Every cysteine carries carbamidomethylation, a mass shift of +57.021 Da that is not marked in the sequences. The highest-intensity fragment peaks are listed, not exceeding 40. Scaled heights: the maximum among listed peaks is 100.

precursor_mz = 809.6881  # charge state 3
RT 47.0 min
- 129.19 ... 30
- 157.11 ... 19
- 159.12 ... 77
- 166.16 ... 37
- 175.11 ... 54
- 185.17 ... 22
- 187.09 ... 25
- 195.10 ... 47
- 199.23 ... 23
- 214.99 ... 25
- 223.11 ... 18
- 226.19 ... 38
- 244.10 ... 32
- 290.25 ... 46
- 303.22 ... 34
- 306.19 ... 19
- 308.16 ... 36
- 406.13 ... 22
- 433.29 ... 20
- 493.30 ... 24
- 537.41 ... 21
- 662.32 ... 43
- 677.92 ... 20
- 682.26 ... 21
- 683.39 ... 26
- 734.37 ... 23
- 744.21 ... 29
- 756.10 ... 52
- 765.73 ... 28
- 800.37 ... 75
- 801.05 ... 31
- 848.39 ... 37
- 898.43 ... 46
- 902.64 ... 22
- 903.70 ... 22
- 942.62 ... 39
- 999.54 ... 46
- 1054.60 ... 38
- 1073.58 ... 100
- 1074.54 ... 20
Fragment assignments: {"175.11": "y1", "303.22": "y2", "662.32": "y5", "848.39": "y6", "1073.58": "y8", "537.41": "y8^2+", "765.73": "y11^2+", "942.62": "y14^2+", "999.54": "y15^2+", "244.10": "b2", "677.92": "b10^2+", "157.11": "y1-H2O", "159.12": "immonium W", "1074.54": "y8 13C"}
Leading candidate: ENWNESHRWDPQWTEEQR
Reliability: 0.99
Other contenders: none in contention
Elemental formula: C105H143N33O35
Theoretical neutral mass: 2426.0424 Da
Precursor error: +0.0 ppm
Intensity explained: 41%
From protein: Glycerol kinase (glpK, I7FVN6)
Position in protein: 467-484
Organism: Mycolicibacterium smegmatis
Measured neutral mass: 2426.042 Da

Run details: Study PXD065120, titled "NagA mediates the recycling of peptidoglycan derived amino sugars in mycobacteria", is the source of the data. The sample material stems from Mycolicibacterium smegmatis. Conditions of this sample: material: whole cells; medium: Middlebrook 7H9; time: mid-exponential phase (OD600 0.8); genotype: wild type. Protein cleavage by trypsin. Spectra from Orbitrap Fusion. Fragment masses are of low resolution, good to about 0.5 m/z.